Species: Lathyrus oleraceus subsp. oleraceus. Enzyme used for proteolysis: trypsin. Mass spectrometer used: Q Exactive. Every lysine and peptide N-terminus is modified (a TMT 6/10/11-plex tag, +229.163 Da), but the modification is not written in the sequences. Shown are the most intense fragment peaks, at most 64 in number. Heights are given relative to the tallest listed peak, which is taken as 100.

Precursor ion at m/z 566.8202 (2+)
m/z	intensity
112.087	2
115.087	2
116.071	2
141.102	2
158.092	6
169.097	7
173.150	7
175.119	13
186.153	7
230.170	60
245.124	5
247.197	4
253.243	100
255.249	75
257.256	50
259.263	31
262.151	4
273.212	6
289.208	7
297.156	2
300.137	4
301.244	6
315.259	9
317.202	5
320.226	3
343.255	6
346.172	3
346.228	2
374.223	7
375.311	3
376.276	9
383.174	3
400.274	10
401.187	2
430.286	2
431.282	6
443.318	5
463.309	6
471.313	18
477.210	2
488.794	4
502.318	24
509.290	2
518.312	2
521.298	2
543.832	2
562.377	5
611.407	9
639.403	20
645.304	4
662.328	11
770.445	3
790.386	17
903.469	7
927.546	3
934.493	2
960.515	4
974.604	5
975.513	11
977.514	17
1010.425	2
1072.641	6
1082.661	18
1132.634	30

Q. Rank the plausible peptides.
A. IGAPAMTSR
Match probability: 0.99

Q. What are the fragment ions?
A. 175.119 y1 | 262.151 y2 | 662.328 y6 | 790.386 y8 | 343.255 b1 | 400.274 b2 | 471.313 b3 | 639.403 b5 | 770.445 b6 | 158.092 y1-NH3 | 245.124 y2-NH3 | 346.172 y3-NH3 | 477.210 y4-NH3 | 645.304 y6-NH3 | 315.259 a1 | 443.318 a3 | 611.407 a5 | 1132.634 precursor | 112.087 imm R-NH3 | 230.170 cleaved tag

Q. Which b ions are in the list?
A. b1, b2, b3, b5 and b6.